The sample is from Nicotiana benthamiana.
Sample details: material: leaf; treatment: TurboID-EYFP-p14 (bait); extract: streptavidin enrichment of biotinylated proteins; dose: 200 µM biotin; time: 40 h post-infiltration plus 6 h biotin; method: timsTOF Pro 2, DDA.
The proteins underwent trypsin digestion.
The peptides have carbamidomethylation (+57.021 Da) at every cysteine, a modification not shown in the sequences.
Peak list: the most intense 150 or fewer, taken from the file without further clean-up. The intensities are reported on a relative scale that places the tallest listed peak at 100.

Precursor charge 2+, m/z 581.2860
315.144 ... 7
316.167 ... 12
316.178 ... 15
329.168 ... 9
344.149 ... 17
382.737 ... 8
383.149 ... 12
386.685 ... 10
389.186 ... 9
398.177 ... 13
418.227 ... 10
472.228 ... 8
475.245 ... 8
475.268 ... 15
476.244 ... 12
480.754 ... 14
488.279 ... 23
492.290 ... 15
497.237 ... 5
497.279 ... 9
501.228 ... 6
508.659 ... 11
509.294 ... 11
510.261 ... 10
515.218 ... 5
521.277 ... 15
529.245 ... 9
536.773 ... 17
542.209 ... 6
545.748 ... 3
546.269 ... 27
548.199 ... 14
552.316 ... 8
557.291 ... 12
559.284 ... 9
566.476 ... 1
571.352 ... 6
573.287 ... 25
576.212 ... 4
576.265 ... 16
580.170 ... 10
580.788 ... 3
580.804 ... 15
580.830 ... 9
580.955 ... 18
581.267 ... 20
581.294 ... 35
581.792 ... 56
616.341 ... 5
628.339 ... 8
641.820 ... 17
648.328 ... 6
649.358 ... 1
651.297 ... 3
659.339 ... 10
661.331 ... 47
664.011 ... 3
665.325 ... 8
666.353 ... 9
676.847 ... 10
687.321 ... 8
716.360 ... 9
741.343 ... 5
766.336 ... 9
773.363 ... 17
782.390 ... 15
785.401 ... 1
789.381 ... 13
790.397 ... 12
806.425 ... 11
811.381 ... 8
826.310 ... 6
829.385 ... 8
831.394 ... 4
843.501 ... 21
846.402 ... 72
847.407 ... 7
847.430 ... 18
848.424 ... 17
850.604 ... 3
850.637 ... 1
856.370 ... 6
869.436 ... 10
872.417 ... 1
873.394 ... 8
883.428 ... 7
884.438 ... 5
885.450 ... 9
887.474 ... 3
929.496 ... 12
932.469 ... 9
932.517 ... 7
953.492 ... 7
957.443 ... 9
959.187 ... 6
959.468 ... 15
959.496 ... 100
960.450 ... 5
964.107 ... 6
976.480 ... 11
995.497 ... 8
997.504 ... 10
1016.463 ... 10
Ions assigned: y4 (418.227) | y5 (475.245) | y6 (661.331) | y7 (789.381) | y8 (846.402) | y9 (959.496) | b3 (316.167) | b6 (687.321) | b8 (873.394) | y7-NH3++ (386.685) | y8-NH3 (829.385) | y10-H2O++ (536.773) | b8-NH3 (856.370) | y8 13C (847.407)
Best match: AMLGQWGEAAK
Confidence: 0.99
Mods: none | Elemental formula: C51H80N14O15S | Calculated mass: 1160.5648 Da | Mass error: -6.3 ppm | Share of listed intensity explained: 26% | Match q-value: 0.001 | Precursor neutral mass: 1160.557 Da